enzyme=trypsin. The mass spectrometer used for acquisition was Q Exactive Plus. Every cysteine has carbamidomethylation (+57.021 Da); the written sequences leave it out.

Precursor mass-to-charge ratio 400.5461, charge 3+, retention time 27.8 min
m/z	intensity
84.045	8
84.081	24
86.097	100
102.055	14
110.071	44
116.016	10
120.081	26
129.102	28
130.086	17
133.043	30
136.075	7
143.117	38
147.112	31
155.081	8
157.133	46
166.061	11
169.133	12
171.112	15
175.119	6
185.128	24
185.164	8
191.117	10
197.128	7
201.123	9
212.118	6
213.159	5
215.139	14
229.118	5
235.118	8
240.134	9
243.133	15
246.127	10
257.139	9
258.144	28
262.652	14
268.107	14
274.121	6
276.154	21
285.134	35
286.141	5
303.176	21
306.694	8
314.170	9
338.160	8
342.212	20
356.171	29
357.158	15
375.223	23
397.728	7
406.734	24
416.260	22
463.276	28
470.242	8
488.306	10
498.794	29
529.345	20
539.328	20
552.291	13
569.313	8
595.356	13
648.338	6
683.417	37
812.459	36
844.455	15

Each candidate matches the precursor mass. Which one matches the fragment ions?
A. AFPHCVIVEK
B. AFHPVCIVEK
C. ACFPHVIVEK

Result: B, AFHPVCIVEK. Matched b and y fragment ions: 4 for A, 8 for B and 4 for C.

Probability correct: 0.99
Fragment ions: 84.045 -> imm. E-H2O | 84.081 -> imm. K-NH3 | 86.097 -> imm. L/I | 102.055 -> imm. E | 110.071 -> imm. H | 120.081 -> imm. F | 129.102 -> y1-H2O | 130.086 -> y1-NH3 | 133.043 -> imm. C(cam) | 147.112 -> y1 | 191.117 -> a2 | 258.144 -> y2-H2O | 276.154 -> y2 | 338.160 -> b3-H2O | 356.171 -> b3 | 357.158 -> internal PVC | 375.223 -> y3 | 470.242 -> internal PVCI | 488.306 -> y4 | 552.291 -> b5 | 569.313 -> internal PVCIV | 648.338 -> y5 | 844.455 -> y7